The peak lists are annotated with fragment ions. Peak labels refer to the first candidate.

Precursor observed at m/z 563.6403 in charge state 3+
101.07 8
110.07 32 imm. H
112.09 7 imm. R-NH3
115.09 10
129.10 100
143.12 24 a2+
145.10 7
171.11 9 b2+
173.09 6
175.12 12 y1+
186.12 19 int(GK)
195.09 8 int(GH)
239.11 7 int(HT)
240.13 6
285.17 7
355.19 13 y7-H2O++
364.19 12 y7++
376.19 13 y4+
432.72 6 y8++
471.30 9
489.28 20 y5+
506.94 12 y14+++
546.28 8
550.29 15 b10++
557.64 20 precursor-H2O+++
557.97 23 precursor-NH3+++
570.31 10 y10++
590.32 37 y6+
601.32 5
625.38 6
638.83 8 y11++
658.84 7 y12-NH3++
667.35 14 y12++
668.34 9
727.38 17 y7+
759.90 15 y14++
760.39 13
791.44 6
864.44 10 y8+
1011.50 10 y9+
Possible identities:
1. GLGKGHKFHHTIGGSR: 99%
Modifications: none | Calculated monoisotopic mass: 1687.9019 Da | Precursor mass error: -1.7 ppm | Share of listed intensity explained: 65% | Backbone bonds with an ion: 11 of 15 | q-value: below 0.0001 | Order not fixed by the main ion series: G1-L2, G3-K4, G13-S15

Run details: The sample comes from Homo sapiens. The proteins underwent trypsin digestion. The instrument in this experiment was Orbitrap Exploris 240; ions were fragmented by HCD.